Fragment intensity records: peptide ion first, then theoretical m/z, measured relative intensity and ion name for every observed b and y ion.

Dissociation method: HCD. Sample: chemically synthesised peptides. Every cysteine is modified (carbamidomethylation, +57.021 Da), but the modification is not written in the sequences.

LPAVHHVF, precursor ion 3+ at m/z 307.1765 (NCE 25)
(166.086 27) y1
(265.155 22) y2
(270.140 2) y4 2+
(319.674 6) y5 2+
(328.187 7) b6 2+
(355.193 11) y6 2+
(402.214 35) y3
(403.719 100) y7 2+
(518.309 5) b5
(539.273 23) y4
(638.341 24) y5
(709.378 41) y6

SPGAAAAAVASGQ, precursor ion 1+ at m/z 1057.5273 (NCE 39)
(147.076 35) y1
(185.092 32) b2
(204.098 35) y2
(242.114 96) b3
(291.130 21) y3
(313.151 83) b4
(362.167 13) y4
(384.188 87) b5
(455.225 92) b6
(526.262 100) b7
(597.299 57) b8
(696.367 7) b9

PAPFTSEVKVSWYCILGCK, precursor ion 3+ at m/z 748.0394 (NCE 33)
(147.113 23) y1
(169.097 76) b2
(266.150 5) b3
(307.143 27) y2
(364.165 62) y3
(477.249 59) y4
(590.333 23) y5
(643.307 11) y10 2+
(707.354 17) y11 2+
(750.364 54) y6
(756.889 10) y12 2+
(829.409 5) b8
(864.926 16) y14 2+
(913.427 56) y7
(915.450 70) y15 2+
(957.504 8) b9
(988.984 39) y16 2+
(1037.510 63) y17 2+
(1073.029 7) y18 2+
(1099.506 31) y8
(1186.538 100) y9
(1285.607 48) y10
(1413.702 26) y11
(1512.770 9) y12
(1728.845 5) y14

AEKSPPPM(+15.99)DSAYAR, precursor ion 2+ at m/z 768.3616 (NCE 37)
(175.119 12) y1
(201.087 13) b2
(246.156 5) y2
(329.182 8) b3
(409.219 4) y3
(416.214 50) b4
(463.705 39) y8 2+
(512.232 100) y9 2+
(560.758 61) y10 2+
(567.289 59) y5
(682.315 18) y6
(829.351 6) y7
(926.404 33) y8
(1023.456 37) y9
(1120.509 50) y10
(1207.541 13) y11

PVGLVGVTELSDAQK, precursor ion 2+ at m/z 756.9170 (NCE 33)
(147.113 8) y1
(197.128 44) b2
(254.150 100) b3
(275.171 7) y2
(346.208 20) y3
(367.234 73) b4
(461.235 15) y4
(466.302 20) b5
(523.324 14) b6
(548.267 29) y5
(622.392 5) b7
(661.352 20) y6
(723.440 2) b8
(790.394 12) y7
(852.483 4) b9
(891.442 47) y8
(965.567 1) b10
(990.510 12) y9
(1047.532 91) y10
(1146.600 47) y11
(1167.626 1) b12
(1259.684 7) y12
(1316.706 37) y13
(1415.774 6) y14

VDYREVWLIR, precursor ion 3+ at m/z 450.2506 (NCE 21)
(175.119 2) y1
(201.147 2) y3 2+
(215.103 11) b2
(267.637 1) b4 2+
(288.203 10) y2
(294.187 7) y4 2+
(332.158 3) b5 2+
(343.721 1) y5 2+
(381.693 4) b6 2+
(401.287 22) y3
(474.732 5) b7 2+
(486.293 3) y7 2+
(531.274 1) b8 2+
(567.825 64) y8 2+
(587.366 24) y4
(625.338 100) y9 2+
(663.310 9) b5
(686.435 1) y5
(762.378 14) b6
(815.477 1) y6
(948.457 4) b7
(1061.542 1) b8

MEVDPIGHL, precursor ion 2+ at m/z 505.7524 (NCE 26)
(132.102 75) y1
(261.090 95) b2
(326.177 21) y6 2+
(326.182 21) y3
(360.159 21) b3
(440.232 13) y8 2+
(536.319 68) y5
(651.346 53) y6
(750.414 100) y7
(879.457 56) y8

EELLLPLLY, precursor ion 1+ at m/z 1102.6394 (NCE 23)
(259.092 1) b2
(295.165 4) y2
(372.177 6) b3
(408.249 1) y3
(485.261 23) b4
(505.302 100) y4
(598.345 28) b5
(618.386 12) y5
(695.397 7) b6
(731.470 2) y6
(808.482 22) b7
(844.554 1) y7
(921.566 27) b8